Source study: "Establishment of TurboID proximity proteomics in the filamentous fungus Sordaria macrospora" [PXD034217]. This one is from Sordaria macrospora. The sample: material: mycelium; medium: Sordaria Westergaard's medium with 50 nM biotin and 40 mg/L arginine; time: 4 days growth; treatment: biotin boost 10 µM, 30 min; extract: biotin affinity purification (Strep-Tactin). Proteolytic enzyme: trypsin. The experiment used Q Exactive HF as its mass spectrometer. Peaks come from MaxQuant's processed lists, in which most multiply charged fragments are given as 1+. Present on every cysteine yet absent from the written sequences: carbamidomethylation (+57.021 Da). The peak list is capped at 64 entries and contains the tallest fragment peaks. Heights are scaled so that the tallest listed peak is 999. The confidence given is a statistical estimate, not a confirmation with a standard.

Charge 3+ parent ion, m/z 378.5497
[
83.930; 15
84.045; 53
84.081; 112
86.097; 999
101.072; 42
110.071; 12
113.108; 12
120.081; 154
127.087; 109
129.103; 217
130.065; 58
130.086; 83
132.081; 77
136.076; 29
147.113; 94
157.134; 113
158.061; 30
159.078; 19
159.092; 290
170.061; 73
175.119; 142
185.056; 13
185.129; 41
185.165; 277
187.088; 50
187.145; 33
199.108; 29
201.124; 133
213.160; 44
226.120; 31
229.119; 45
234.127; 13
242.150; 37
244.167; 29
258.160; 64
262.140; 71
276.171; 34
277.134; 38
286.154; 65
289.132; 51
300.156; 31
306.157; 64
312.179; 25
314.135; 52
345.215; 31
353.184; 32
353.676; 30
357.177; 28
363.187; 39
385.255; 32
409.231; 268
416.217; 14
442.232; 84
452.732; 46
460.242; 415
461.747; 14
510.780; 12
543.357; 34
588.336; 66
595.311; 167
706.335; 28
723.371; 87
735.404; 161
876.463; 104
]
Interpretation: IVWFKPTDK (prob. 99%)
Mods: none
Formula: C56H84N12O13
Theoretical neutral mass: 1132.6281 Da
Precursor error: -0.7 ppm
Matched intensity: 60%
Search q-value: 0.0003
Source protein: RNB domain-containing protein (SMACR_07544, A0A8S8ZWR5)
Measured neutral mass: 1132.627 Da
Order not fixed by the main ion series: none
Fragment annotation:
mz,ion
86.097,Imm-L/I
460.242,y4
159.092,Imm-W
185.165,a2
129.103,y1-H2O
735.404,y6
120.081,Imm-F
84.081,Imm-K-NH3
147.113,y1
442.232,y4-H2O
130.086,y1-NH3
262.140,y2
588.336,y5
286.154,internal-VW
258.160,internal-VW-CO
314.135,internal-PTD
452.732,y7-NH3++
213.160,b2
363.187,y3
276.171,internal-FK
199.108,internal-PT
510.780,y8++